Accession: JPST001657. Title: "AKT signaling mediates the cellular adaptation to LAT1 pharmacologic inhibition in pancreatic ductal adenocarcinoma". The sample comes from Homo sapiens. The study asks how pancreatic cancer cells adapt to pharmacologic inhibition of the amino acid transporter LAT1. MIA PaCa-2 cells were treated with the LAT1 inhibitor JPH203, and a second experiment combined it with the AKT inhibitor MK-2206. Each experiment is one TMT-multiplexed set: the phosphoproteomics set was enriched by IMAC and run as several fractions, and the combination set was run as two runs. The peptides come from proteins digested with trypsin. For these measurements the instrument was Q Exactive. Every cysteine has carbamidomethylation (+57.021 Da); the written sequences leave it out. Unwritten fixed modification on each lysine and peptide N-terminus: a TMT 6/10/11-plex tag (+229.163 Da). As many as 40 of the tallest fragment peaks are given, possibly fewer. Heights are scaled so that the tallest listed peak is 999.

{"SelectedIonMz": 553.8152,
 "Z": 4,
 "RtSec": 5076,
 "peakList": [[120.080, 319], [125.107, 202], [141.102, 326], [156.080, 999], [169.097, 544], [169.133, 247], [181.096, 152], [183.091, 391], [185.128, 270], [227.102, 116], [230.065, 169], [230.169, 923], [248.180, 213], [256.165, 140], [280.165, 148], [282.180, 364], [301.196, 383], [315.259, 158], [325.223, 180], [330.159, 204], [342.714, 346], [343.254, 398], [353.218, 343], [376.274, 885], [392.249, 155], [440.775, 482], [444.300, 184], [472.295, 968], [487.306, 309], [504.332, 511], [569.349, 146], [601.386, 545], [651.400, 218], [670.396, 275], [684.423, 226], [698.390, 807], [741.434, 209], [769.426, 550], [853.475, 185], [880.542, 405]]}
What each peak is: y1 = 376.274 | y2 = 504.332 | y3 = 601.386 | y3 2+ = 301.196 | b1 = 343.254 | b2 = 472.295 | b3 = 569.349 | b4 = 698.390 | b5 = 769.426 | y2-NH3 = 487.306 | y4-H3PO4 = 684.423 | y4-H3PO4 2+ = 342.714 | y5-H3PO4 2+ = 392.249 | y6-H3PO4 = 880.542 | y6-H3PO4 2+ = 440.775 | a1 = 315.259 | a2 = 444.300 | a4 = 670.396 | a5 = 741.434 | int AP-CO = 141.102 | int AP = 169.097 | int AL = 185.128 | int EP = 227.102 | int ALA = 256.165 | int PAL = 282.180 | int APAL = 353.218 | tag ion = 230.169
Plausible peptides: {"LEPEAPALALPVT[+79.9663]PQK": "99%"}
Modified residues: phosphorylation on T13 | Theoretical neutral mass: 2211.2322 Da | Error: -0.2 ppm | Intensity explained: 75% | Cleavages seen: 8 of 15 | Source protein: RNA polymerase II-associated protein 1 (RPAP1, Q9BWH6) | Protein positions: 309-324 | Protein's organism: Homo sapiens | Observed mass: 2211.232 Da